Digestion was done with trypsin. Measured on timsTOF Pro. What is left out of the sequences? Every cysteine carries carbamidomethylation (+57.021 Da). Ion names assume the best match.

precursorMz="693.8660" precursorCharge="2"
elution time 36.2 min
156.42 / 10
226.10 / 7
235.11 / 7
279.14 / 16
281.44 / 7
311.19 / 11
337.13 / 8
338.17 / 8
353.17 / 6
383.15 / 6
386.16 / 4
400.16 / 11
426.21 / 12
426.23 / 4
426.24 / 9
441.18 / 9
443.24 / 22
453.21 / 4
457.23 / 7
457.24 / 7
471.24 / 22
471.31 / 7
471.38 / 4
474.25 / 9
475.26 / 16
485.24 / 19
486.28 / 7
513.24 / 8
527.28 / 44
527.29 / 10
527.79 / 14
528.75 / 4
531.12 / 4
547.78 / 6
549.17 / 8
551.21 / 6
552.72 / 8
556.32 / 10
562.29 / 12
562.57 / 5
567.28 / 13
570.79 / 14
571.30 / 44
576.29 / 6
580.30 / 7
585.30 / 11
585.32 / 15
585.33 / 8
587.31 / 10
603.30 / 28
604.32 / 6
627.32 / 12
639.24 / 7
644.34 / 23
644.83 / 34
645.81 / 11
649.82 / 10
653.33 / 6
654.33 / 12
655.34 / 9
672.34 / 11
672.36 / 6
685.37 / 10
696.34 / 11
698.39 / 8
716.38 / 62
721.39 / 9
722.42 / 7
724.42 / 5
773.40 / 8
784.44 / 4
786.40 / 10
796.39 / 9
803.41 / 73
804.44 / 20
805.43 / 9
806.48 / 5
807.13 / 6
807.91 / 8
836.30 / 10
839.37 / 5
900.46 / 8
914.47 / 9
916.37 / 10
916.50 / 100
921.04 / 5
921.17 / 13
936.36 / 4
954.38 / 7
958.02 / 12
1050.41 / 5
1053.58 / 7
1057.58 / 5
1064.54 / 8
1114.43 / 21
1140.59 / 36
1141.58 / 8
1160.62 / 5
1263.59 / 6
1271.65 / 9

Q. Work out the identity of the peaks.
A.
* 916.50 = y8
* 803.41 = y7
* 716.38 = y6
* 1140.59 = y10
* 603.30 = y5
* 644.34 = y11++
* 443.24 = a4
* 471.24 = b4
* 570.79 = y10++
* 562.29 = y10-NH3++
* 585.30 = y5-H2O
* 786.40 = y7-NH3
* 527.29 = y9++
* 685.37 = precursor-NH3++
* 698.39 = y6-H2O
* 1053.58 = y9
* 457.24 = b8++
* 653.33 = b6-H2O
* 453.21 = b4-H2O
* 784.44 = b7

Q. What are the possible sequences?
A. VFSHLSLELADR - 99%

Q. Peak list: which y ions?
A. y5, y6, y7, y8, y9, y10 and y11.

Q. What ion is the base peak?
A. The m/z 916.50 peak is y8, meaning the last 8 residues (LSLELADR), charge 1+.

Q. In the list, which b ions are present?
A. b4, b7 and b8.